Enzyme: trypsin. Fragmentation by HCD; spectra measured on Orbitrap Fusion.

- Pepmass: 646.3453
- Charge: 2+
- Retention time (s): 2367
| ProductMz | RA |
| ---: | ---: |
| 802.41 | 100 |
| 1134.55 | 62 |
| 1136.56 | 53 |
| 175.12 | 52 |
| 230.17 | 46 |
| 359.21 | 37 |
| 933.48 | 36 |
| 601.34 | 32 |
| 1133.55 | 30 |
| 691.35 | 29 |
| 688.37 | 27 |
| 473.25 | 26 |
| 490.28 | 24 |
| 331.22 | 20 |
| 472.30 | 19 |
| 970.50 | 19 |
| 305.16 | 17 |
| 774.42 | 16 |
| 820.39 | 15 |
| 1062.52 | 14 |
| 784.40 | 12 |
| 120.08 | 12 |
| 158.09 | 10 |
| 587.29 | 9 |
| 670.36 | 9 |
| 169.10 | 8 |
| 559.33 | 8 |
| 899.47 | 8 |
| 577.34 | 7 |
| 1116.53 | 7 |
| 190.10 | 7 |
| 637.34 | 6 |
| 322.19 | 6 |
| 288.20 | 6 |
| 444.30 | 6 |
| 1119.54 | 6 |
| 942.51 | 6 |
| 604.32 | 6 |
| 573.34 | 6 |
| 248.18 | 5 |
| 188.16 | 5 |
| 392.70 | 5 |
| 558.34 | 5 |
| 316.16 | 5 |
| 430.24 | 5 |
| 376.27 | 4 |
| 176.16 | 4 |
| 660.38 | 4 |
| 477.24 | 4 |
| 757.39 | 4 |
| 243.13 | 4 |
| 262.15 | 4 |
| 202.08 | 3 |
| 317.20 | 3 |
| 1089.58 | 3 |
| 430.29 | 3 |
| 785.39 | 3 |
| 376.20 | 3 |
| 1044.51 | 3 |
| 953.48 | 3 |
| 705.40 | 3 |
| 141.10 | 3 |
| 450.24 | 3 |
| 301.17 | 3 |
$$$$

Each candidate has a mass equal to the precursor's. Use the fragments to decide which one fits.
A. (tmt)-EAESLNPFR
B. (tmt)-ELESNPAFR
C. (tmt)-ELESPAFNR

B, i.e. (tmt)-ELESNPAFR.

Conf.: near certain, 99%
Assignments:
| m/z | ion |
|---|---|
| 802.41 | b5 |
| 175.12 | y1 |
| 230.17 | tag ion |
| 359.21 | b1 |
| 933.48 | y8 |
| 601.34 | b3 |
| 691.35 | y6 |
| 688.37 | b4 |
| 473.25 | y4-NH3 |
| 490.28 | y4 |
| 331.22 | a1 |
| 472.30 | b2 |
| 970.50 | b7 |
| 305.16 | y2-NH3 |
| 774.42 | a5 |
| 820.39 | y7 |
| 784.40 | b5-H2O |
| 120.08 | imm. F |
| 158.09 | y1-NH3 |
| 587.29 | y5-NH3 |
| 670.36 | b4-H2O |
| 169.10 | int PA |
| 899.47 | b6 |
| 637.34 | precursor-H2O^2 |
| 322.19 | y2 |
| 444.30 | a2 |
| 942.51 | a7 |
| 604.32 | y5 |
| 573.34 | a3 |
| 316.16 | int PAF |
| 660.38 | a4 |
| 243.13 | int LE |
| 202.08 | int SN |
| 785.39 | b5-NH3 |
| 376.20 | y3-NH3 |
| 953.48 | b7-NH3 |
| 141.10 | int PA-CO |